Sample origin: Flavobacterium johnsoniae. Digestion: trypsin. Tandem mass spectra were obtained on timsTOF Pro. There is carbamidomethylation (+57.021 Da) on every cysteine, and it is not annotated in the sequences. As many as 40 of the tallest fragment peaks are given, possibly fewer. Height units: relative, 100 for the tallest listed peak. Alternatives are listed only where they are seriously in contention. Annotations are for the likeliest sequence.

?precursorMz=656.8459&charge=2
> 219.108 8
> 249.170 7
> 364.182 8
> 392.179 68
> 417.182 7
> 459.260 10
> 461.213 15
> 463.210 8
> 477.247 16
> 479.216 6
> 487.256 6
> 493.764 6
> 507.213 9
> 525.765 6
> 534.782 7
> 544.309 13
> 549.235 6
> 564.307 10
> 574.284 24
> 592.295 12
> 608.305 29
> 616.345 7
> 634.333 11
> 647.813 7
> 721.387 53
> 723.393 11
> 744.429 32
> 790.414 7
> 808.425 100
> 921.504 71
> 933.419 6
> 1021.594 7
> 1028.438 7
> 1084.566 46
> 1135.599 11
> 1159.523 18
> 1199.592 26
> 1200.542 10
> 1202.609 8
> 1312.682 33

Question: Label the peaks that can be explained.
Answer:
  608.31 y5
  721.39 y6
  808.43 y7
  921.50 y8
  1084.57 y9
  1199.59 y10
  392.18 b3
  592.30 b5
  544.31 y5-CH4SO
  790.41 y7-H2O
  1135.60 y10-CH4SO
  487.26 b4-H2O
  574.28 b5-H2O
  364.18 a3
  1312.68 prec

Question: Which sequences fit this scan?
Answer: LDYLSLSM[+15.9949]INK
Estimated confidence: 99%

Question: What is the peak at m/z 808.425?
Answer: m/z 808.425: y7, the last 7 residues (SLSMINK), charge 1+.